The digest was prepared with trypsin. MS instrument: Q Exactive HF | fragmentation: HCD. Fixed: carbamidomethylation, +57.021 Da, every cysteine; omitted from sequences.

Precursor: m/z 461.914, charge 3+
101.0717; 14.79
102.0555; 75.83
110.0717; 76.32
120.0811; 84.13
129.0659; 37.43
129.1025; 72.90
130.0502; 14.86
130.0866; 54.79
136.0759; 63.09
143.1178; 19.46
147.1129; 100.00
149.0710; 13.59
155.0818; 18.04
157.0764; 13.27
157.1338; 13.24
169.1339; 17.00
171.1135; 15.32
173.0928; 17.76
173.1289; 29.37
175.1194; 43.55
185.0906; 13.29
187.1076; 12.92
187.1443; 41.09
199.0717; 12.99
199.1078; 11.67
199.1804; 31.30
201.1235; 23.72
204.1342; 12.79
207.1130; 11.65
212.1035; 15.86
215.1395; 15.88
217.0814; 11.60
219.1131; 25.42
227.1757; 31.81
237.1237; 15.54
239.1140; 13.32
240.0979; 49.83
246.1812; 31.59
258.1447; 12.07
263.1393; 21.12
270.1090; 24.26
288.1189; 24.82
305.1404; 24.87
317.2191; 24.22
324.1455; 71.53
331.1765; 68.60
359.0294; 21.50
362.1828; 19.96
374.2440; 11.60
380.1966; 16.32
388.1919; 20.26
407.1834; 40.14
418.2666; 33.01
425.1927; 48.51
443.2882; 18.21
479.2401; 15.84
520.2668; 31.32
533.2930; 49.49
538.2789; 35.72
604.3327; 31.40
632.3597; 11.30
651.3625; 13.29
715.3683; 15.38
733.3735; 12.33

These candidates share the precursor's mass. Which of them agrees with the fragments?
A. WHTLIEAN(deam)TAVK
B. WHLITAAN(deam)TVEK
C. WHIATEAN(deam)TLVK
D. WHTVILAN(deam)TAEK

The peptide is WHTLIEAN(deam)TAVK (A). b and y ions matched in the spectrum: 11 for A, 4 for B, 3 for C and 3 for D.

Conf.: 0.98
Labelled peaks: immonium E (102.0555); immonium H (110.0717); y1-H2O (129.1025); y1-NH3 (130.0866); y1 (147.1129); y4-NH3++ (201.1235); y2 (246.1812); y5-H2O++ (258.1447); int. AN(deam)T-H2O (270.1090); int. AN(deam)T (288.1189); y3 (317.2191); b2 (324.1455); b3-H2O (407.1834); y4 (418.2666); b3 (425.1927); b4-H2O (520.2668); y5 (533.2930); b4 (538.2789); y6 (604.3327); b5 (651.3625); y7-H2O (715.3683); y7 (733.3735)